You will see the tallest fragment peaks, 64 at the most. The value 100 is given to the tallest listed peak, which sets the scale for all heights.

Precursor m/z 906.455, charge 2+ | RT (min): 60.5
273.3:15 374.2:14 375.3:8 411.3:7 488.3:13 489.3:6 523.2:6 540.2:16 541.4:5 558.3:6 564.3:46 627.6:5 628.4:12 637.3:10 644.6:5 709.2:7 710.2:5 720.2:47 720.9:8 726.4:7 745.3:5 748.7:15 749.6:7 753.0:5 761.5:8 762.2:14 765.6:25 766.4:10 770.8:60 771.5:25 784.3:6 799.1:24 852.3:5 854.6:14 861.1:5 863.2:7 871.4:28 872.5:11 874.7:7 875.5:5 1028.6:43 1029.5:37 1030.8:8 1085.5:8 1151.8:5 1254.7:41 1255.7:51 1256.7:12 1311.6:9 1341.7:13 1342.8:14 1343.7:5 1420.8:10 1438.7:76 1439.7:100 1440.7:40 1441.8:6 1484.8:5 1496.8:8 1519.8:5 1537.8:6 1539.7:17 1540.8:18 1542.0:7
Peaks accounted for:
mz,ion
488.3,y4
1028.6,y9
1254.7,y11
1341.7,y12
1438.7,y13
720.2,y13 2+
1539.7,y14
770.8,y14 2+
273.3,b2
374.2,b3
558.3,b5
784.3,b7
761.5,y14-H2O 2+
540.2,b5-H2O
637.3,b6-H2O
1519.8,b14-NH3
1420.8,y13-H2O or b13-NH3
541.4,b5-H2O isotope
1540.8,y14 isotope
Ranking:
1. (+57.02)-SQTPSPEPNETVLVEK	25%
2. something else	75%
Measured neutral mass: 1810.895 Da

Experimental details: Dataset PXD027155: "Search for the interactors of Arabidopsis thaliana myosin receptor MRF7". The sample under study is from Arabidopsis thaliana. The sample: strain: Col-0; material: whole seedlings; genotype: overexpression of GFP-ΔMRF7 (lacking DUF593); treatment: GFP-Trap pull-down; time: 2 weeks; medium: half-strength MS agar; extract: GFP-Trap co-immunoprecipitate, in-gel trypsin digest. Digest: trypsin. The peptide ions were fragmented by CID; the mass spectrometer was LTQ Orbitrap Velos. The fragment scans are low resolution (about ±0.5 m/z).